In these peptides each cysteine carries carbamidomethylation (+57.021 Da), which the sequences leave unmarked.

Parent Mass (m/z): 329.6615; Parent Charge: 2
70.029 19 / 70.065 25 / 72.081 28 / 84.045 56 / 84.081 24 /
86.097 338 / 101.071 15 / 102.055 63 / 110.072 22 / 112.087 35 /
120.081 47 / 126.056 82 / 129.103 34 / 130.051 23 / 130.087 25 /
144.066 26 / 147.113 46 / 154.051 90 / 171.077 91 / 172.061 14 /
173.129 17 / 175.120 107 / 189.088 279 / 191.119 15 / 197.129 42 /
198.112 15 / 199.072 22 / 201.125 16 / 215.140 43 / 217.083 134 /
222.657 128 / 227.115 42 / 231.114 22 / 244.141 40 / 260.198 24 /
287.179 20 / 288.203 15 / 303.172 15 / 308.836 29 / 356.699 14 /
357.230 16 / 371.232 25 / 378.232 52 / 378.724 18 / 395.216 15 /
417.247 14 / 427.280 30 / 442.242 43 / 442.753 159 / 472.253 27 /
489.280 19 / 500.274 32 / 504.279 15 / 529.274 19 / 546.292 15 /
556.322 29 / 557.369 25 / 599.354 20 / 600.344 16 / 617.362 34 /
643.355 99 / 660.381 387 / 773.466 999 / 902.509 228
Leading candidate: EGGGNPK 0.90
Modifications: none; Error: +0.4 ppm; Matched intensity: 7%; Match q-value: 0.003; Species: Homo sapiens; Neutral mass: 657.308 Da; Stretches of unproven order: G3-P6
Marked peaks:
147.113: y1 +K
472.253: y5
529.274: y6 +G
129.103: y1-H2O
130.087: y1-NH3
102.055: a1
70.065: imm. P
84.045: imm. E-H2O
84.081: imm. K-NH3

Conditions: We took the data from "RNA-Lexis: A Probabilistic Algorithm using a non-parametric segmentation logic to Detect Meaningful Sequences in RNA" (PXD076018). The specimen is from Homo sapiens. The proteins were cleaved with trypsin. For these measurements the instrument was Orbitrap Exploris 480. The peak lists were processed by MaxQuant, which moves fragments of known charge to their 1+ m/z.